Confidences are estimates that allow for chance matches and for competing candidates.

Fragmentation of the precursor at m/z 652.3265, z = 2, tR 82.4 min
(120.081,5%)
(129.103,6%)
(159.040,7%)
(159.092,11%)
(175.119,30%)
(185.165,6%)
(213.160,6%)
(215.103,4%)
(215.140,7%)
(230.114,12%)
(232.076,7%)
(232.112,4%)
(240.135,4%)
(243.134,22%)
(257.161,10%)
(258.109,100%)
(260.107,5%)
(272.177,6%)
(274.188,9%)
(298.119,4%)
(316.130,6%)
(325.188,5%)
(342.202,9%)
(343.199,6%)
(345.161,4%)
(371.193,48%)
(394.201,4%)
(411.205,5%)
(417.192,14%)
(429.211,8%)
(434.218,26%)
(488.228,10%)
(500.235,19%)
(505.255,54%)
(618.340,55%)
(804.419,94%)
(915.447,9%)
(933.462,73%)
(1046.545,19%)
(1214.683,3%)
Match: (+43.01)-DVLEWIAC(+57.02)VR
Match probability: 99%
Calculated monoisotopic mass: 1302.6391 Da
Explained intensity: 96%
Protein match: Prolyl endopeptidase (PREP, P48147)
Location: 336-345
Precursor neutral mass: 1302.638 Da
Fragment ions:
ion	m/z
y1	175.119
y2	274.188
y3	434.218
y4	505.255
y5	618.340
y6	804.419
y7	933.462
y8	1046.545
b1	159.040
b2	258.109
b3	371.193
b4	500.235
y2-NH3	257.161
y3-NH3	417.192
y4-NH3	488.228
y6-NH3++	394.201
y7-H2O	915.447
a2	230.114
a3	343.199
int VL-CO	185.165
int VL	213.160
int LE-CO	215.140
int AC(+57.02)	232.076
int C(+57.02)V-CO	232.112
int LE	243.134
int C(+57.02)V	260.107
int EW-H2O	298.119
int EW	316.130
int VLE	342.202
int IAC(+57.02)	345.161
int LEW-H2O	411.205
int LEW	429.211
imm W	159.092

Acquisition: Sample origin: Homo sapiens. The sample: clinical group: histologically normal; time: adult; material: monocytes; extract: basic reversed-phase peptide fractionation; method: basic reversed-phase fractionation, LTQ Orbitrap Elite; fraction: 03. Cleaved with trypsin. The spectra were recorded with HCD fragmentation.